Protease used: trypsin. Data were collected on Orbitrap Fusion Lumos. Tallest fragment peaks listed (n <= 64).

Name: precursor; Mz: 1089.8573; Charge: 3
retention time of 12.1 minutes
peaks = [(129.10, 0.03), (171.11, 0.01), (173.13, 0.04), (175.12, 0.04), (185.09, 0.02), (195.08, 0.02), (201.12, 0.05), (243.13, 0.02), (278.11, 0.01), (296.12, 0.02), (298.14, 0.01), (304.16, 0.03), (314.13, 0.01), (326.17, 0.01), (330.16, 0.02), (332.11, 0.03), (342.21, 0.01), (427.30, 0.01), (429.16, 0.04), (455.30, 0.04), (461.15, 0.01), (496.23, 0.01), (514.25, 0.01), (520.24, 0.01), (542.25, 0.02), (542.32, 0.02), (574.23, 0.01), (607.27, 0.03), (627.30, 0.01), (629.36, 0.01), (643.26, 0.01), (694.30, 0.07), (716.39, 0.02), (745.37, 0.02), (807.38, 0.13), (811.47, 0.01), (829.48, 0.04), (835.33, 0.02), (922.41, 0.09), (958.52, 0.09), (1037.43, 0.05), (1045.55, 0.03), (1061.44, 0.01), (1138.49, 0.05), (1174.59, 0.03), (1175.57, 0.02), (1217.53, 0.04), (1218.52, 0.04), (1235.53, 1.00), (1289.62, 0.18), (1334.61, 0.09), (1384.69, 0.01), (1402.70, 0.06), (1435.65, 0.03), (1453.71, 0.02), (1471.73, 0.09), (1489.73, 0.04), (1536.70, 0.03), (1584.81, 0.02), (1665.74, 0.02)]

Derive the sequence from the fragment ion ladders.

Precursor neutral mass is 3266.550 Da (m/z 1089.8573, charge state 3+).

y ions read from the C-terminal end; the starting point is water plus a proton (19.018):
y1 175.12: +156.10 = R
y2 304.16: +129.04 = E
y4 520.24: +216.08 = tentatively D + T, or E + S, order unknown
y5 607.27: +87.03 = S
y6 694.30: +87.03 = S
y7 807.38: +113.08 = L/I
y8 922.41: +115.03 = D
y9 1037.43: +115.02 = D
y10 1138.49: +101.06 = T
y11 1235.53: +97.04 = P
y12 1334.61: +99.08 = V
y13 1435.65: +101.04 = T
y14 1536.70: +101.05 = T
y15 1665.74: +129.04 = E
From: last y ion; to: whole peptide (MH+); difference: 1601.82 = residues not identified by this step

b ladder, starting at 1.007 for a proton, read from the N-terminus:
b? 342.21: +341.20 = residues not identified by this step
b? 455.30: +113.09 = L/I
b? 542.32: +87.02 = S
b? 629.36: +87.04 = S
b? 716.39: +87.03 = S
b? 829.48: +113.09 = L/I
b? 958.52: +129.04 = E
b? 1045.55: +87.03 = S
b? 1174.59: +129.04 = E
b? 1289.62: +115.03 = D
b? 1402.70: +113.08 = L/I
b? 1489.73: +87.03 = S

Between the cleavages of b 1489.73 and y 1665.74, by the precursor mass: 113.09 = L/I

Reading, N- to C-terminus: [gap 341.20]LSSSLESEDLSLETTVPTDDLSS[gap 216.08]ER (unresolved stretches are given as masses). L stands for leucine or isoleucine, which have the same mass.

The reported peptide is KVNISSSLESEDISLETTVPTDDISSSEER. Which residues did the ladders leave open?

341.20 Da is KVN, whose residues add up to 341.206.
216.08 Da is SE, whose residues add up to 216.075.
The whole peptide comes to 3266.553 Da, against 3266.550 measured.

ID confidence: 99%
Assigned peaks:
173.13 → IS-CO internal
175.12 → y1
201.12 → IS internal
243.13 → LE internal
296.12 → PTD-H2O internal
304.16 → y2
314.13 → PTD internal
330.16 → SLE internal
332.11 → SED internal
342.21 → b3
427.30 → a4
429.16 → PTDD internal
455.30 → b4
461.15 → ESED internal
520.24 → y4
542.25 → PTDDI internal
542.32 → b5
607.27 → y5
629.36 → b6
694.30 → y6
716.39 → b7
745.37 → b14 2+
807.38 → y7
811.47 → b8-H2O
829.48 → b8
922.41 → y8
958.52 → b9
1037.43 → y9
1045.55 → b10
1138.49 → y10
1174.59 → b11
1217.53 → y11-H2O
1218.52 → y11-NH3
1235.53 → y11
1289.62 → b12
1334.61 → y12
1384.69 → b13-H2O
1402.70 → b13
1435.65 → y13
1471.73 → b14-H2O
1489.73 → b14
1536.70 → y14
1584.81 → b15-H2O
1665.74 → y15